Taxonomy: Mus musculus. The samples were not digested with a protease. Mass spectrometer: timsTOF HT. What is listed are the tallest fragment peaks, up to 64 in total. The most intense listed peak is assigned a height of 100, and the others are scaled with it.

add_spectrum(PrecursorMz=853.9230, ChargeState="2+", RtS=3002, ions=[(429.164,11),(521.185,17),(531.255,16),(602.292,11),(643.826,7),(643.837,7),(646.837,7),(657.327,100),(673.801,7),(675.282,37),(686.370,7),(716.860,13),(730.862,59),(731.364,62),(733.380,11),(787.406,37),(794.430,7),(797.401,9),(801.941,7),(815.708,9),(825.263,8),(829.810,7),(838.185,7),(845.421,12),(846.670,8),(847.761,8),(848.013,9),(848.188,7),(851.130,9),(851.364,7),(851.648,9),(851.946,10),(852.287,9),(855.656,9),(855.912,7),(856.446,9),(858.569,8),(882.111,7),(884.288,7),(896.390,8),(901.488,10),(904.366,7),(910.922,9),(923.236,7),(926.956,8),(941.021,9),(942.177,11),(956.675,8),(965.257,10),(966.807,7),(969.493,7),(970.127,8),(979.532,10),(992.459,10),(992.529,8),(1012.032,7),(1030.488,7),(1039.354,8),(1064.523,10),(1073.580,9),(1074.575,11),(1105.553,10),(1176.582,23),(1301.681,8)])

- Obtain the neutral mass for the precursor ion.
  The neutral mass is 1705.831 Da, from (m/z − 1.00728) × 2.

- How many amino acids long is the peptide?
  14 residues.

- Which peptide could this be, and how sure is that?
  (ac)-AEYDLTTRIAHFLD, probability 99%

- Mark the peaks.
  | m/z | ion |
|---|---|
| 521.185 | b4 |
| 531.255 | y4 |
| 602.292 | y5 |
| 657.327 | b11^2 |
| 730.862 | b12^2 |
| 731.364 | b12^2 M+1 |
| 787.406 | b13^2 |
| 797.401 | y13^2 |
| 845.421 | precursor-NH3^2 |
| 992.459 | b8 |
| 1073.580 | y9 |
| 1074.575 | y9 M+1 |
| 1105.553 | b9 |
| 1176.582 | b10 |
| 1301.681 | y11 |

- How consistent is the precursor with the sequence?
  Since the calculated m/z is 853.9229, the error works out to +0.2 ppm.